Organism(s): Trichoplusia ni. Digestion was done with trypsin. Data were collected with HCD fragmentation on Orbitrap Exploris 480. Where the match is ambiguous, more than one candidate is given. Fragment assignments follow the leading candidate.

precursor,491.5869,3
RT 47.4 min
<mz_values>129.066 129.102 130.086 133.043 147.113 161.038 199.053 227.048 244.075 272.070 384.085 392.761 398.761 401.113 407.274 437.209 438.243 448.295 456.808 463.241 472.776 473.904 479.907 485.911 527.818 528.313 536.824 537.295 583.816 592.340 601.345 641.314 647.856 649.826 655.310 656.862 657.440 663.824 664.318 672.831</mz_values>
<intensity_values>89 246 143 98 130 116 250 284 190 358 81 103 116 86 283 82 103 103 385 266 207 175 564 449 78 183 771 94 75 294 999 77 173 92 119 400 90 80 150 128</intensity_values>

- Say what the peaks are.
  129.10,y1-H2O
130.09,y1-NH3
133.04,a1
147.11,y1
244.08,a2
272.07,b2
384.09,b3-NH3
398.76,y7-NH3 2+
401.11,b3
407.27,y7 2+
438.24,y11 3+
448.30,y8-NH3 2+
456.81,y8 2+
485.91,prec-NH3 3+
528.31,y9-NH3 2+
536.82,y9 2+
592.34,y10-H2O 2+
601.35,y10 2+
647.86,y11-H2O 2+
655.31,b11-NH3 2+
656.86,y11 2+
657.44,y6
663.82,b11 2+

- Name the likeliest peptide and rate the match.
  C[Carbamidomethyl]Q[Ammonia-loss]EC[Carbamidomethyl]VRVIRAAK [probable]